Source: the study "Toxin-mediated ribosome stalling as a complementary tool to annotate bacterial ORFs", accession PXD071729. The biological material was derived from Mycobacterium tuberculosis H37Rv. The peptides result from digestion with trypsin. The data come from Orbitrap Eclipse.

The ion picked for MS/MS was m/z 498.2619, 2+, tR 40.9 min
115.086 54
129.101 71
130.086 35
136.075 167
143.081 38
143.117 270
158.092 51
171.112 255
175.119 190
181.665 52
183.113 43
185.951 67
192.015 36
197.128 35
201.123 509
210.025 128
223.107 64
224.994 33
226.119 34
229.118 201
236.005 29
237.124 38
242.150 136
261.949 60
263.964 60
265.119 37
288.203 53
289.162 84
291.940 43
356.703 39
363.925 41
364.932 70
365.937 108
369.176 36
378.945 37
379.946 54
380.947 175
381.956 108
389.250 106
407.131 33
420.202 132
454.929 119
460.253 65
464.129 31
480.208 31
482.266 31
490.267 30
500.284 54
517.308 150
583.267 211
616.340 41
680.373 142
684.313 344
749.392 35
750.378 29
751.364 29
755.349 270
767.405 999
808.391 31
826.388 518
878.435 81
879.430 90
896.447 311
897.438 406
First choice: VESYQTLR
ID confidence: confident
Close rivals: none
Elemental formula: C43H70N12O15
Theoretical neutral mass: 994.5084 Da
Intensity explained: 40%
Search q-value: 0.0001
Species: Mycobacterium tuberculosis
Order not fixed by the main ion series: none
Fragment annotation: 175.119 y1+ +R; 288.203 y2+ +L; 389.250 y3+ +T; 517.308 y4+ +Q; 680.373 y5+ +Y; 767.405 y6+ +S; 896.447 y7+ +E; 229.118 b2+ +VE; 158.092 y1-NH3+; 500.284 y4-NH3+; 749.392 y6-H2O+; 750.378 y6-NH3+; 878.435 y7-H2O+; 201.123 a2+; 480.208 int SYQT; 136.075 immonium Y